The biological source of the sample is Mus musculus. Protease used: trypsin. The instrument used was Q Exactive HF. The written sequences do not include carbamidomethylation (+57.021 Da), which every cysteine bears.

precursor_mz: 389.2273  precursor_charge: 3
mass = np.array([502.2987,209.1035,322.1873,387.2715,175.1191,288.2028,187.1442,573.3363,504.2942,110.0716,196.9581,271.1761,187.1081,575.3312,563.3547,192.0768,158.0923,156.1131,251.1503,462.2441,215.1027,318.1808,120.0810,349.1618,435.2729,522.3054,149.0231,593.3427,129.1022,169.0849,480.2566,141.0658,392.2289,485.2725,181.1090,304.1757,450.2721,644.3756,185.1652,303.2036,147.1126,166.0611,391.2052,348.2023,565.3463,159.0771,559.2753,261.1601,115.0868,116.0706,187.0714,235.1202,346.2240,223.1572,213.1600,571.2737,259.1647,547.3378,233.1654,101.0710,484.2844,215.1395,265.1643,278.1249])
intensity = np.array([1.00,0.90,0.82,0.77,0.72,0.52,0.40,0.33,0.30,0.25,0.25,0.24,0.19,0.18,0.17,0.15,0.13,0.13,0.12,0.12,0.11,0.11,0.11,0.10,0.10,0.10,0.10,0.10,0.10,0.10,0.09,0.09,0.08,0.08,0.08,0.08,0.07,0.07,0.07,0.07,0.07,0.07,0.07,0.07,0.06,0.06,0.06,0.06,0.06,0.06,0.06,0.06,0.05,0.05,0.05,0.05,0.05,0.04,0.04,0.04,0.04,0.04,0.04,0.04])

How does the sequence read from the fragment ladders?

The precursor ion (m/z 389.2273, charge 3+) has a neutral mass of 1164.660 Da.

y ions in order from the C-terminus, measured from water plus a proton (19.018):
y1 175.1191: +156.1013 = R
y2 288.2028: +113.0837 = L/I
y3 387.2715: +99.0687 = V
y4 502.2987: +115.0272 = D
y5 573.3363: +71.0376 = A
y6 644.3756: +71.0393 = A
From the last y ion to the intact peptide (MH+): 521.29 = a gap of unknown composition

For the b series, read from the N-terminus and start from a proton (1.007):
b2 209.1035: +208.0962 = a gap that may be A + H (this step gives no order)
b3 322.1873: +113.0838 = L/I
b4 435.2729: +113.0856 = L/I
b5 522.3054: +87.0325 = S
b6 593.3427: +71.0373 = A

Reading, N- to C-terminus: <gap 208.0962>LLSAADVLR (unresolved stretches are given as masses). Mass does not tell L from I, so L stands for either.

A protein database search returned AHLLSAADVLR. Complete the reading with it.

Gap 208.0962 -> AH (208.096)
The whole peptide comes to 1164.662 Da, against 1164.660 measured.

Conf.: very high
Assigned peaks: 175.1191 y1+ +R | 288.2028 y2+ +L | 387.2715 y3+ +V | 502.2987 y4+ +D | 573.3363 y5+ +A | 644.3756 y6+ +A | 209.1035 b2+ +AH | 322.1873 b3+ +L | 435.2729 b4+ +L | 522.3054 b5+ +S | 593.3427 b6+ +A | 158.0923 y1-NH3+ | 271.1761 y2-NH3+ | 484.2844 y4-H2O+ | 485.2725 y4-NH3+ | 304.1757 b3-H2O+ | 504.2942 b5-H2O+ | 575.3312 b6-H2O+ | 181.1090 a2+ | 565.3463 a6+ | 141.0658 int(SA-H2O) | 159.0771 int(SA) | 185.1652 int(VL-CO) | 187.0714 int(AD) | 187.1081 int(DV-CO) | 213.1600 int(VL) | 215.1027 int(DV) | 223.1572 int(HL-CO) | 251.1503 int(HL) | 110.0716 H immonium